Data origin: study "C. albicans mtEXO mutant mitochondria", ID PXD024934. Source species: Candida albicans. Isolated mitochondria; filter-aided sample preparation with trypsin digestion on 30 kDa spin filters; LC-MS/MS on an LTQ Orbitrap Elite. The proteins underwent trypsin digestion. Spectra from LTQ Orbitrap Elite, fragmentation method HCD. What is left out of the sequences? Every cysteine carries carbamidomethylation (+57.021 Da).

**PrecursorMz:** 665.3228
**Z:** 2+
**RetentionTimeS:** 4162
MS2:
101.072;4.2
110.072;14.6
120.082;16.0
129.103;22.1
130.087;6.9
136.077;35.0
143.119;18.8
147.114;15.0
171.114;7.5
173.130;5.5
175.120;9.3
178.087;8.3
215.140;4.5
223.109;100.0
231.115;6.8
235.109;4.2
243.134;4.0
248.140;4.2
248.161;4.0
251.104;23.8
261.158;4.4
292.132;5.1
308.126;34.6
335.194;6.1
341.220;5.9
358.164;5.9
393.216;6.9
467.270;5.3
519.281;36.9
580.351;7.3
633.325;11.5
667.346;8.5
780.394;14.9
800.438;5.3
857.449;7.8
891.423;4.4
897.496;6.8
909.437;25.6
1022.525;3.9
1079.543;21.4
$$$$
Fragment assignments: 147.114 y1 +K, 248.161 y2 +T, 335.194 y3 +S, 519.281 y5 +PS, 633.325 y6 +N, 780.394 y7 +F, 909.437 y8 +E, 1022.525 y9 +I, 1079.543 y10 +G, 251.104 b2 +SY, 308.126 b3 +G, 129.103 y1-H2O, 130.087 y1-NH3, 891.423 y8-H2O, 223.109 a2, 143.119 int GI-CO, 171.114 int GI, 215.140 int IE-CO, 243.134 int IE, 120.082 Imm-F, 136.077 Imm-Y
Top hit: SYGIEFNPSSTK (confident)
Mods: none
Chemical formula: C59H88N14O21
Monoisotopic mass: 1328.6248 Da
Bond coverage: 9 of 11
From protein: Meiotic sister chromatid recombination protein 1 (CAALFM_CR09140CA, A0A1D8PTW2)